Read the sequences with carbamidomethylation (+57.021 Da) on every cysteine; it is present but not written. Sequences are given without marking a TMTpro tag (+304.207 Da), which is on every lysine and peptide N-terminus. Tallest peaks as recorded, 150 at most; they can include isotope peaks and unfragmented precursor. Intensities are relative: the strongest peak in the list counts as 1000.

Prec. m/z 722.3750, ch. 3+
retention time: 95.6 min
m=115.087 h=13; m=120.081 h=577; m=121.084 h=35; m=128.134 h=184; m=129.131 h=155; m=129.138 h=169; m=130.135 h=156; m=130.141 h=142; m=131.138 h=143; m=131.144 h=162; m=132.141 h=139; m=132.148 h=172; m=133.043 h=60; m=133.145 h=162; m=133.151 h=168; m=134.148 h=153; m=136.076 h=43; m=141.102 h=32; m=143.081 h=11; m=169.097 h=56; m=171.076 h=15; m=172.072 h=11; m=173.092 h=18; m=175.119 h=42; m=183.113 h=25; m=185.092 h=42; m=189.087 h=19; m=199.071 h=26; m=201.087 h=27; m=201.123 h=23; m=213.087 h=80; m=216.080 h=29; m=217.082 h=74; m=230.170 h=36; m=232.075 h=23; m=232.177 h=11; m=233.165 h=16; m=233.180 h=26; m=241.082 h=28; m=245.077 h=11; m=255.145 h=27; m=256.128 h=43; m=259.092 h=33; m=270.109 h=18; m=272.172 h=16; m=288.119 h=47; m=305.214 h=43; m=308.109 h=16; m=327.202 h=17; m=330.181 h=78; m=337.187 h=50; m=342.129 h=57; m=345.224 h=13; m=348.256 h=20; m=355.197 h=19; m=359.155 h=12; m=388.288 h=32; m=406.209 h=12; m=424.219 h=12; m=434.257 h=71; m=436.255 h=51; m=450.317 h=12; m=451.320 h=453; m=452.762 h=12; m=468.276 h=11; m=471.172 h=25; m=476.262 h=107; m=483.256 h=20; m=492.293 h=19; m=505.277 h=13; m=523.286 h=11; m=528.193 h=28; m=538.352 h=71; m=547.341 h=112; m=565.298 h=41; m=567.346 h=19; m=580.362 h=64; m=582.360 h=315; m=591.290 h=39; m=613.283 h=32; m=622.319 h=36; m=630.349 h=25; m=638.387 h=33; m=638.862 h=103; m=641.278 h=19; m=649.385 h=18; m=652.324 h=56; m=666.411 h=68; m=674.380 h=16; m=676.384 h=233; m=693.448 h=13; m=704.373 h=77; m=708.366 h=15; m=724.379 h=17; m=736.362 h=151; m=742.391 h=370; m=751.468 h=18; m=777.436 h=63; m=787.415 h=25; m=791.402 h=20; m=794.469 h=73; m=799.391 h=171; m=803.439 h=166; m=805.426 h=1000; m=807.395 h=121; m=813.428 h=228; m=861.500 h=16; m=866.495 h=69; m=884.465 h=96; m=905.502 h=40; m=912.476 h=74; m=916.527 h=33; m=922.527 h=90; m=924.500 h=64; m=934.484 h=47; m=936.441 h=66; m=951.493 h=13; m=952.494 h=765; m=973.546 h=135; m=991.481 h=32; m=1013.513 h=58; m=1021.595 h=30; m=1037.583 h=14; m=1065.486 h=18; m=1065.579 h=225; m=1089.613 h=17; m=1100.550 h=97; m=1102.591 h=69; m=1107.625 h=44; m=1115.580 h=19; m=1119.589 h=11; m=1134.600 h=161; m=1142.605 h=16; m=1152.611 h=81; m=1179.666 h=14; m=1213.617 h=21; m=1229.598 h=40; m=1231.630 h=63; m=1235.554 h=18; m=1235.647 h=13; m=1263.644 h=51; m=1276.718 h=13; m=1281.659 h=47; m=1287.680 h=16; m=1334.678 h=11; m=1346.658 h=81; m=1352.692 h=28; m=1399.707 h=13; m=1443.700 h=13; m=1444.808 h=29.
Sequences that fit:
1. EIEEFLSEAACMK (firm)
Theoretical neutral mass: 2164.1041 Da; Error: -0.4 ppm; Matched intensity: 68%; Bonds covered: 12 of 12; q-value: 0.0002; From protein: Tyrosine-protein kinase Mer (Mertk, P57097); Position in protein: 625-637; Residues the ladder does not order: none
Peak labels:
  115.087 internal AA-CO
  120.081 immonium F
  121.084 immonium F isotope
  128.134 reporter ion
  129.131 reporter ion
  129.138 reporter ion
  130.135 reporter ion
  130.141 reporter ion
  131.138 reporter ion
  131.144 reporter ion
  132.141 reporter ion
  132.148 reporter ion
  133.043 immonium C(cam)
  133.145 reporter ion
  133.151 reporter ion
  134.148 reporter ion
  143.081 internal AA
  173.092 internal EA-CO
  183.113 internal LS-H2O
  189.087 internal SE-CO
  199.071 internal SE-H2O
  201.087 internal EA
  201.123 internal LS
  217.082 internal SE
  232.075 internal AC
  241.082 internal EE-H2O
  259.092 internal EE
  270.109 internal SEA-H2O
  288.119 internal SEA
  305.214 intact tag
  359.155 internal SEAA
  434.257 b1
  451.320 y1
  547.341 b2
  582.360 y2
  676.384 b3
  724.379 y3-H2O
  736.362 y10-H2O++
  742.391 y3
  777.436 a4
  787.415 b4-H2O
  805.426 b4
  813.428 y4
  884.465 y5
  924.500 a5
  934.484 b5-H2O
  952.494 b5
  1013.513 y6
  1037.583 a6
  1065.579 b6
  1134.600 b7-H2O
  1152.611 b7
  1213.617 y8
  1263.644 b8-H2O
  1281.659 b8
  1334.678 b9-H2O
  1352.692 b9
Further peaks fit a co-eluting peptide: MEGNAEESTLFCFAVR (3+, m/z 722.35): y1 175.119, y3 345.224, y4 492.293, b2 565.298, b3 622.319, y5 652.324, y6 799.391, b5 807.395, y7 912.476, b6 936.441, b7 1065.486, y9 1100.550, y10 1229.598

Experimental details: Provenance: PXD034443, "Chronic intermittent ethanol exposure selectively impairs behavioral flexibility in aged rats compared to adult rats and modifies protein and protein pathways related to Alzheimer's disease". The sample was sourced from Rattus norvegicus. The sample: material: hippocampus; time: aged (70 weeks old at start); tmt mix: ethanol gavage and water gavage rats; fraction: 23. The protease used was trypsin. The mass spectrometer used for acquisition was Q Exactive HF.